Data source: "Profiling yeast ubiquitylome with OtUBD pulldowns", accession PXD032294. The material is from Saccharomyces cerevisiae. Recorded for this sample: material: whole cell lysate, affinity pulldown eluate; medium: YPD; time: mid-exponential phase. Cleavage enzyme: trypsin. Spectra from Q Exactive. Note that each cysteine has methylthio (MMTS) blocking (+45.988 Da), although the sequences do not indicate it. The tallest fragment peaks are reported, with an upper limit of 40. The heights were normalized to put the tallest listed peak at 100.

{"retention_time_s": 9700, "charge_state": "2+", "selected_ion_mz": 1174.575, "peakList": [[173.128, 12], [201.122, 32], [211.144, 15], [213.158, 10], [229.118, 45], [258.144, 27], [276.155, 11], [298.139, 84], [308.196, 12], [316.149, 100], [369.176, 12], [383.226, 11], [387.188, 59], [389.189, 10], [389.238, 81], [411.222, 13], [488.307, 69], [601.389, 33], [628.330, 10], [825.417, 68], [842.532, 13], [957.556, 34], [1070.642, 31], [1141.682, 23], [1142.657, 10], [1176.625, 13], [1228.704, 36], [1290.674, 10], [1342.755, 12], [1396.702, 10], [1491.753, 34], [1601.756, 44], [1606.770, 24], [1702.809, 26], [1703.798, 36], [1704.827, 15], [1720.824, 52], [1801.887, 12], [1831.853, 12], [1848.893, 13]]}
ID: IDSLAQNDCNSALDQLLVLEK
Confidence: high
Competing matches: none
Monoisotopic mass: 2347.1399 Da
Backbone bonds with an ion: 16 of 20
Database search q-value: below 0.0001
Protein match: 26S proteasome regulatory subunit RPN5 (RPN5, Q12250)
Protein positions: 24-44
Protein's organism: Saccharomyces cerevisiae
Identified fragments:
| m/z | ion |
|---|---|
| 201.122 | a_2 |
| 213.158 | internal LV |
| 229.118 | b_2 |
| 258.144 | y_2-H2O |
| 276.155 | y_2 |
| 298.139 | b_3-H2O |
| 316.149 | b_3 |
| 387.188 | internal DSLA |
| 389.238 | y_3 |
| 411.222 | b_4-H2O |
| 488.307 | y_4 |
| 601.389 | y_5 |
| 628.330 | b_6 |
| 842.532 | y_7 |
| 957.556 | y_8 |
| 1070.642 | y_9 |
| 1141.682 | y_10 |
| 1228.704 | y_11 |
| 1342.755 | y_12 |
| 1491.753 | y_13 |
| 1606.770 | y_14 |
| 1702.809 | y_15-H2O |
| 1703.798 | y_15-NH3 |
| 1720.824 | y_15 |
| 1831.853 | y_16-NH3 |
| 1848.893 | y_16 |